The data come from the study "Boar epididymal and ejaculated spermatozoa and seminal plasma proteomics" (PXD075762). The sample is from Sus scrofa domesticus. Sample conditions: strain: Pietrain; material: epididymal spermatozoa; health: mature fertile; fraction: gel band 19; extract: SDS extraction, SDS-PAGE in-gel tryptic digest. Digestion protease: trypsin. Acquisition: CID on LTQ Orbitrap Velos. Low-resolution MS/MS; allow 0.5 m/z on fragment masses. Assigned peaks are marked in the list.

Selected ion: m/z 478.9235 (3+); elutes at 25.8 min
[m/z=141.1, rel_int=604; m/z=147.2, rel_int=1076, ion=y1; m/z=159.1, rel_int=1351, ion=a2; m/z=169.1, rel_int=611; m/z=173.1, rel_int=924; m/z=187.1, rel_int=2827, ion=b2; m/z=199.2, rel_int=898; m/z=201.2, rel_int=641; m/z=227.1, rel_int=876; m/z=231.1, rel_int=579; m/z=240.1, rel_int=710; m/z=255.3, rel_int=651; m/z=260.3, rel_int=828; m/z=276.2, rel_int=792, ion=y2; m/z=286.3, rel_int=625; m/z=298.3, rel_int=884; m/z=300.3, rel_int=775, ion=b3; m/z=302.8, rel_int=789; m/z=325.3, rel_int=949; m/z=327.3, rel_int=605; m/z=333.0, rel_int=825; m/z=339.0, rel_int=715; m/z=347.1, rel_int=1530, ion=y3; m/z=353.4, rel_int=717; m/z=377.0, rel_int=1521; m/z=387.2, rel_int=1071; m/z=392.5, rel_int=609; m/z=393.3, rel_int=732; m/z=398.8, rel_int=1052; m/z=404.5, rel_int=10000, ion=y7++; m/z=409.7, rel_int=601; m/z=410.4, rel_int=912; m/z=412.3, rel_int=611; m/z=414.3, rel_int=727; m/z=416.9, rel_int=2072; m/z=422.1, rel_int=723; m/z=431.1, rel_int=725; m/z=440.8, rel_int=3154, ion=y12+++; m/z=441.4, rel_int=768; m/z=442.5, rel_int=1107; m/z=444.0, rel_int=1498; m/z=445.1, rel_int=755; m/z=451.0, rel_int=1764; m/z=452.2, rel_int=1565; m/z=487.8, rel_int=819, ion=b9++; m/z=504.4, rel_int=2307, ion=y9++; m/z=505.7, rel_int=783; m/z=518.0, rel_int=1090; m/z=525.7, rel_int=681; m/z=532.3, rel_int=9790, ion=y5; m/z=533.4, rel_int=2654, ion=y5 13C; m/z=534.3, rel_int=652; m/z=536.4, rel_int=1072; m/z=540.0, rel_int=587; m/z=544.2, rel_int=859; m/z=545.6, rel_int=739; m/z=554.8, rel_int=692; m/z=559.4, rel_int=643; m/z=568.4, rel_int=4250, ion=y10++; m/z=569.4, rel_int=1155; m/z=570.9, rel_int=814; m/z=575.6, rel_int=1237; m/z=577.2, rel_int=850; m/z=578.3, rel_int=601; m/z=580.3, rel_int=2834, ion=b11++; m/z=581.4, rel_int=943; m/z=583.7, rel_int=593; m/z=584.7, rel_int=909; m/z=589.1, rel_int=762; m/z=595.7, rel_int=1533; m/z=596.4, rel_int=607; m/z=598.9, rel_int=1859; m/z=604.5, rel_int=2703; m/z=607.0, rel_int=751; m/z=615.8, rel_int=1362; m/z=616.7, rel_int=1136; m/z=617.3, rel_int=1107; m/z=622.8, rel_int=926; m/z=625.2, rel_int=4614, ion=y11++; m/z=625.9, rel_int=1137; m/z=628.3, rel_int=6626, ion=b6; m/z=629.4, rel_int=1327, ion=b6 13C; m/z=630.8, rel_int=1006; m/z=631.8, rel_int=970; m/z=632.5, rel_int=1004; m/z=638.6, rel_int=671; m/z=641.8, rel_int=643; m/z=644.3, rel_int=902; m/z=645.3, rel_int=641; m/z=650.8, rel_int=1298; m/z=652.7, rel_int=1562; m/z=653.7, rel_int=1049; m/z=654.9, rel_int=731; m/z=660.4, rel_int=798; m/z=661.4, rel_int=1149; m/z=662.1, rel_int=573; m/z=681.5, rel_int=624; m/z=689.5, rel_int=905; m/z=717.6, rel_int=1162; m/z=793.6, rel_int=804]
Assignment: DALKAEFKANAEK [high]
Molecular formula: C63H103N17O21; Monoisotopic mass: 1433.7514 Da; Precursor mass error: -1.9 ppm; Matched intensity: 42%; Cleavages seen: 10 of 12; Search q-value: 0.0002; Precursor neutral mass: 1433.749 Da; Order not shown by the fragments: A5-E6, F7-K8